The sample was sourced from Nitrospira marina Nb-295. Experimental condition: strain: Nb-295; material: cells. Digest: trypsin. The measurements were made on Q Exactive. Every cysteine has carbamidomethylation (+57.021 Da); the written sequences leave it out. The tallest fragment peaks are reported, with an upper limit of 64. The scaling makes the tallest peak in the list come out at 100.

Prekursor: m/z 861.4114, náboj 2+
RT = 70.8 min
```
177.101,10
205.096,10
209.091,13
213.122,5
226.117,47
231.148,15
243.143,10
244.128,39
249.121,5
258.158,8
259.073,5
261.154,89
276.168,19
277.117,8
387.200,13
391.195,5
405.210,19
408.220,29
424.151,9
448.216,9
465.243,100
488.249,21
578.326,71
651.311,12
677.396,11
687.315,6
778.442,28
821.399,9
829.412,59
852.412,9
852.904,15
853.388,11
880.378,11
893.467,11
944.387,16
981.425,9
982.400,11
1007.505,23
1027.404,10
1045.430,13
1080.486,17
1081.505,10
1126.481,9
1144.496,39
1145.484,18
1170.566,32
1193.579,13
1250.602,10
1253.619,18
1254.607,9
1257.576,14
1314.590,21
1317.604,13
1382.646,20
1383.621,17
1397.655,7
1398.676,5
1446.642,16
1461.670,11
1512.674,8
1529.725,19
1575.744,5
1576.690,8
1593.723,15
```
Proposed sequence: KFEM(+15.99)YNDTVLGFNK
Confidence: 99%
Calculated monoisotopic mass: 1720.8131 Da; Explained intensity: 80%; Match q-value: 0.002; Protein: Nitrite oxidoreductase beta subunit (nxrB, U6BKS5); Residues: 378-391; Order not shown by the fragments: N13-K14
Fragment annotation: 261.154 = y2 | 408.220 = y3 | 465.243 = y4 | 578.326 = y5 | 677.396 = y6 | 778.442 = y7 | 893.467 = y8 | 1007.505 = y9 | 1170.566 = y10 | 1317.604 = y11 | 1446.642 = y12 | 1593.723 = y13 | 276.168 = b2 | 405.210 = b3 | 944.387 = b7 | 1045.430 = b8 | 1144.496 = b9 | 1257.576 = b10 | 1314.590 = b11 | 1461.670 = b12 | 243.143 = y2-H2O | 244.128 = y2-NH3 | 391.195 = y3-NH3 | 448.216 = y4-NH3 | 1382.646 = y12-CH4SO | 1529.725 = y13-CH4SO | 1576.690 = y13-NH3 | 258.158 = b2-H2O | 387.200 = b3-H2O | 488.249 = b4-CH4SO | 651.311 = b5-CH4SO | 880.378 = b7-CH4SO | 981.425 = b8-CH4SO | 1027.404 = b8-H2O | 1126.481 = b9-H2O | 1193.579 = b10-CH4SO | 1250.602 = b11-CH4SO | 829.412 = parent-CH4SO++ | 852.412 = parent-H2O++ | 852.904 = parent-NH3++ | 177.101 = int. GF-CO | 205.096 = int. GF | 249.121 = int. FE-CO | 277.117 = int. FE | 424.151 = int. FEM(+15.99)